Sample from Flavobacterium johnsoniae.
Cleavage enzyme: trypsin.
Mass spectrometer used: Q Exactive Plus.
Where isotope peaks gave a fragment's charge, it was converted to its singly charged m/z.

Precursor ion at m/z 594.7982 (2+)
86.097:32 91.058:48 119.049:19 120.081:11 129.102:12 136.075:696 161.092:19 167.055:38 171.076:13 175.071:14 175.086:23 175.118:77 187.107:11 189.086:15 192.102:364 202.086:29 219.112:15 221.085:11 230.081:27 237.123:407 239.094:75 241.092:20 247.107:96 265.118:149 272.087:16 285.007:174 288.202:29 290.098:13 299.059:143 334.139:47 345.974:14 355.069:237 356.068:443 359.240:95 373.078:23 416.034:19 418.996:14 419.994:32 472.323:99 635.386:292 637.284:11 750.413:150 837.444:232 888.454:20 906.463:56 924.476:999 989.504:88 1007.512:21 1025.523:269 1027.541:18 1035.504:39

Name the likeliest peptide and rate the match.
YTSSDYLAIR - 0.99

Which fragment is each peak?
924.476	y8
136.075	Y immonium
237.123	a2
635.386	y5
1025.523	y9
837.444	y7
750.413	y6
265.118	b2
472.323	y4
247.107	b2-H2O
359.240	y3
175.118	y1
906.463	y8-H2O
334.139	b3-H2O
86.097	L/I immonium
288.202	y2
1007.512	y9-H2O
161.092	TS-CO internal
272.087	SSD-H2O internal
189.086	TS internal
175.071	SS internal
171.076	TS-H2O internal
290.098	SSD internal

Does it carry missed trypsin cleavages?
Count: 0.

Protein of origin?
prolyl oligopeptidase (SAMN05444388_101632, A0A1M5GZK3), residues 537 to 546 (not unique: other genes encoding it, 1).

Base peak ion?
The ion observed at m/z 924.476 is y8. It represents the last 8 residues (SSDYLAIR), charge 1+.